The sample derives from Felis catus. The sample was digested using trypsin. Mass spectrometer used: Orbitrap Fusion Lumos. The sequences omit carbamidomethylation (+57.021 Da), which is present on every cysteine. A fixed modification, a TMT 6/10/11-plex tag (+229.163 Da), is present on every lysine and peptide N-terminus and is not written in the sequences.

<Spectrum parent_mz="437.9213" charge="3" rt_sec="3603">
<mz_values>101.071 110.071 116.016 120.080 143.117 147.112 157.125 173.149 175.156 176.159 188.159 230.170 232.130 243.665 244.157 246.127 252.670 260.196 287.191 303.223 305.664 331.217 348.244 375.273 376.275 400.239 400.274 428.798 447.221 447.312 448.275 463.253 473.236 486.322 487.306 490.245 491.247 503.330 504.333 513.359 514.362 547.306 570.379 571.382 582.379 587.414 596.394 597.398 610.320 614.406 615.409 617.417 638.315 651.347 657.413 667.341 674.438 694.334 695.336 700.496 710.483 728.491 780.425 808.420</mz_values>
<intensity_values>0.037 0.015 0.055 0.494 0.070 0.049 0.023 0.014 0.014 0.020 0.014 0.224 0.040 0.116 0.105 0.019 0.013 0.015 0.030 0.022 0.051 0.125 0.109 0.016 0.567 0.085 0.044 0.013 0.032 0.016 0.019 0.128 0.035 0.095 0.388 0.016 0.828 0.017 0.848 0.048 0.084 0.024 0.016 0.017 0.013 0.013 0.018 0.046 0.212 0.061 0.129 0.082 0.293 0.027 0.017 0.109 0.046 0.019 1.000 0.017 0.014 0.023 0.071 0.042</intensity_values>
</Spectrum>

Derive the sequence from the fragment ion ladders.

The precursor's neutral mass is 1310.742 Da, given m/z 437.9213 and charge 3+.

The y ions, taken from the C-terminus, build up from water plus a proton (19.018):
y1 376.275: +357.257 = K(+229.16)
y2 504.333: +128.058 = Q
y3 617.417: +113.084 = L/I
y4 674.438: +57.021 = G
From the final y ion to the whole peptide (MH+): 637.31 = a stretch of undetermined residues

Stepping through the b ions from the N-terminus, beginning from a proton (1.007):
b1 331.217: +330.210 = T with the terminal +229.16
b2 491.247: +160.030 = C(+57.02)
b3 638.315: +147.068 = F
b4 695.336: +57.021 = G
b5 808.420: +113.084 = L/I
Step from the last b ion to MH+ less water: 485.32 = a gap that fits K(+229.16) + Q (order open)

The match is TCFGIQK (calculated mass 1310.742 Da). Caveat: nothing in these steps tells L from I.

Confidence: 99%
Ion assignments:
y1	376.275
y2	504.333
y2 2+	252.670
y3	617.417
y4	674.438
b1	331.217
b2	491.247
b3	638.315
b4	695.336
b5	808.420
y2-H2O	486.322
y2-NH3	487.306
y2-NH3 2+	244.157
y4-NH3	657.413
b2-H2O	473.236
a1	303.223
a2	463.253
a3	610.320
a4	667.341
a5	780.425
imm Q	101.071
imm F	120.080
intact tag	230.170